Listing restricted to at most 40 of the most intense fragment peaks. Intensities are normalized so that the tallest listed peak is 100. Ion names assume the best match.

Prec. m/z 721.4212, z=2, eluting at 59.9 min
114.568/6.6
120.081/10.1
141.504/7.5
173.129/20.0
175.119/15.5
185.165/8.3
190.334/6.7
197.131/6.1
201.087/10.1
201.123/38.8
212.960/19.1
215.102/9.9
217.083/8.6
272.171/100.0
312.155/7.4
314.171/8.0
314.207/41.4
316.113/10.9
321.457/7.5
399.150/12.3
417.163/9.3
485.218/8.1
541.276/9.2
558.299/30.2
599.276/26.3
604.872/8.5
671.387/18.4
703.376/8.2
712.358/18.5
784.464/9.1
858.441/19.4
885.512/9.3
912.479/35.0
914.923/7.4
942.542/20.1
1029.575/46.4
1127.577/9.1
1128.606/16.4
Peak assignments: 173.129 = a_2 | 175.119 = y_1 | 201.123 = b_2 | 314.207 = b_3 | 541.276 = y_5-NH3 | 558.299 = y_5 | 671.387 = y_6 | 784.464 = y_7 | 885.512 = y_8 | 942.542 = y_9 | 1029.575 = y_10
What it could be:
1. SILVSGTILPSAQR (confidence 99%)
Chemical formula: C63H112N18O20; Theoretical neutral mass: 1440.8300 Da; Mass error: -1.5 ppm; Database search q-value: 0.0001; From protein: Galectin-9 (LGALS9, Q3MHZ8); Location: 240-253; Organism: Bos taurus; Neutral mass: 1440.828 Da; Stretches of unproven order: S1-I2, P10-Q13
Probably mixed in: AEDTISILPDDPR/2 at m/z 721.36, with 201.087 = b_2 | 272.171 = y_2 | 316.113 = b_3 | 417.163 = b_4 | 599.276 = y_5 | 712.358 = y_6 | 912.479 = y_8

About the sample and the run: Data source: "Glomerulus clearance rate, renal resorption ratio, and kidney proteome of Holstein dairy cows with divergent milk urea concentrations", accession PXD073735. Sample: Bos taurus. Experimental condition: strain: German Holstein; material: kidney cortex and medulla; medium: total mixed ration, 15% crude protein. Digestion was done with trypsin. Spectrometer: Q Exactive HF.